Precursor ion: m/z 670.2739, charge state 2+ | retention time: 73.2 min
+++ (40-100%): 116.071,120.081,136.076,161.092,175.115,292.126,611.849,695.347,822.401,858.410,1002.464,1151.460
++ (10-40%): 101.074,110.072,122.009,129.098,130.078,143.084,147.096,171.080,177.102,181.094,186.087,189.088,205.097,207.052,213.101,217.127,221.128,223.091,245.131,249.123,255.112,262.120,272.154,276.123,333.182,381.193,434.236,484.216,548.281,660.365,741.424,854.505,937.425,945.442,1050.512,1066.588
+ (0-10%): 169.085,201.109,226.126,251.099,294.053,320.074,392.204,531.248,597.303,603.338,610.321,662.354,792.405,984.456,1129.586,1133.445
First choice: STC[+45.9877]GSYFNTGTR
Match confidence: 99%
Mods: methylthio (MMTS) blocking on C3 | Molecular formula: C54H82N16O20S2 | Calculated mass: 1338.5333 Da | Mass error: -0.0 ppm | Share of listed intensity explained: 39% | Bond coverage: 7 of 11 | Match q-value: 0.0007 | Peptide ends: one end was not made by the enzyme
Labelled peaks:
immonium F	120.08
immonium Y	136.08
a2	161.09
b2	189.09
int(FN)	262.12
b3-18	320.07
y4	434.24
y5-17	531.25
y5	548.28
y6	695.35
y7	858.41
y8	945.44
y9-18	984.46
y9	1002.46
y10-18	1133.45
y10	1151.46

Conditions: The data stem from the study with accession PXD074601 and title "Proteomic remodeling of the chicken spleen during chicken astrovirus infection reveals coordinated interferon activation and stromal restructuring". Sample: Gallus gallus. Sample conditions: strain: specific-pathogen-free White Leghorn; material: spleen; time: 4 days post-infection. Protease: trypsin. Mass spectrometer used: Q Exactive.